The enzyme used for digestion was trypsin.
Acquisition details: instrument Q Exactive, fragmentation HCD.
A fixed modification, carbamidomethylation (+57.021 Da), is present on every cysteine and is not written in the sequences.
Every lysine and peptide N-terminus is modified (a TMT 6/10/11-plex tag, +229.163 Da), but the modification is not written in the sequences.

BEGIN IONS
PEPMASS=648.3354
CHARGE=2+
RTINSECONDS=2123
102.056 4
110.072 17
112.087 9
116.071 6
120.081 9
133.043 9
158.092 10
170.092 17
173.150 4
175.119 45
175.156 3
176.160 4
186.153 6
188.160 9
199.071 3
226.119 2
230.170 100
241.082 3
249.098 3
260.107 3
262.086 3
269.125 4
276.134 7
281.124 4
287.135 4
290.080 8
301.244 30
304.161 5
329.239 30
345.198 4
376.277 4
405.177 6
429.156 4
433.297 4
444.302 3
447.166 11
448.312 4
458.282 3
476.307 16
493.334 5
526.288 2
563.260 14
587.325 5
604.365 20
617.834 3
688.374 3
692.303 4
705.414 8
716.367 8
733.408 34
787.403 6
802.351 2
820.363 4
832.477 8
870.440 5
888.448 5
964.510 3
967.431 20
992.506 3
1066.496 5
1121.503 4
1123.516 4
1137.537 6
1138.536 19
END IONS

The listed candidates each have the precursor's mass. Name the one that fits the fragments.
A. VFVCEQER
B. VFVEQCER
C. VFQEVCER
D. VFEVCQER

C (VFQEVCER).

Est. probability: 0.99
Fragment assignments: 230.170: tag ion; 175.119: y1; 733.408: b4; 301.244: a1; 329.239: b1; 604.365: b3; 967.431: y7; 476.307: b2; 563.260: y4; 447.166: y3-NH3; 158.092: y1-NH3; 133.043: immonium C(cam); 120.081: immonium F; 112.087: immonium R-NH3; 832.477: b5; 290.080: int. CE; 705.414: a4; 276.134: int. FQ; 405.177: int. FQE; 304.161: y2; 820.363: y6; 692.303: y5; 102.056: immonium E; 287.135: y2-NH3; 448.312: a2; 992.506: b6; 262.086: int. CE-CO; 964.510: a6; 260.107: int. VC; 802.351: y6-H2O